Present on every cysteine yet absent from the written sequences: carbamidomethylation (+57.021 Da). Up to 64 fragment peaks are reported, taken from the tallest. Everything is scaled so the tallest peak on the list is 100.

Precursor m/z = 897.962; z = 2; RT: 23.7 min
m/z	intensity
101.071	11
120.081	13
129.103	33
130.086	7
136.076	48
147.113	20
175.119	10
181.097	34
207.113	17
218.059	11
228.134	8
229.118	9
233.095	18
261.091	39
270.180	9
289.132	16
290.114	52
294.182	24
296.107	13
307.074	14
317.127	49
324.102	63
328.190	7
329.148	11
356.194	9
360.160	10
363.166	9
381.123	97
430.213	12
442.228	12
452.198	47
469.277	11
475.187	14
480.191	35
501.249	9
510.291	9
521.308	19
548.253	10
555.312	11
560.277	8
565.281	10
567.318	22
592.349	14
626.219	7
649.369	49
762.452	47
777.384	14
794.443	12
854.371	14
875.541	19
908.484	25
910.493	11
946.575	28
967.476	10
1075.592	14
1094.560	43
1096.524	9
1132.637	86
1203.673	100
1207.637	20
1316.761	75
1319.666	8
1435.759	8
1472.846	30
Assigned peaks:
147.113 → y1 +K
510.291 → y4 +TYV
567.318 → y5 +G
794.443 → y8 +GGI
908.484 → y9 +N
1094.560 → y10 +W
1207.637 → y11 +L
1435.759 → y13 +DL
261.091 → b2 +ME
360.160 → b3 +V
475.187 → b4 +D
129.103 → y1-H2O
130.086 → y1-NH3
233.095 → a2
136.076 → imm(Y)
Candidate: MEVDLLWNGGIGTYVK (prob. 0.99)
Elemental formula: C82H127N19O24S
Calculated mass: 1793.9022 Da
Explained intensity: 21%
Taxon: Vibrio cholerae
Precursor neutral mass: 1793.909 Da
Order not shown by the fragments: M1-E2, G9-I11, T13-V15
Further peaks fit a co-eluting peptide: YCGVIAGEAILGANIFK, charge 2, m/z 898.47; its peaks: y2 294.182, b2 324.102, b3 381.123, b4 480.191, y4 521.308, y5 592.349, y6 649.369, y7 762.452, y8 875.541, y9 946.575, y11 1132.637, y12 1203.673, y13 1316.761, y15 1472.846

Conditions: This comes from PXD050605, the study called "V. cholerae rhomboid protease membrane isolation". Sample: Vibrio cholerae O1 biovar El Tor str. N16961. Conditions of this sample: strain: N16961; material: membrane fraction; fraction: gel band 10. Protein digestion was performed with trypsin. The experiment used Orbitrap Fusion Lumos as its mass spectrometer.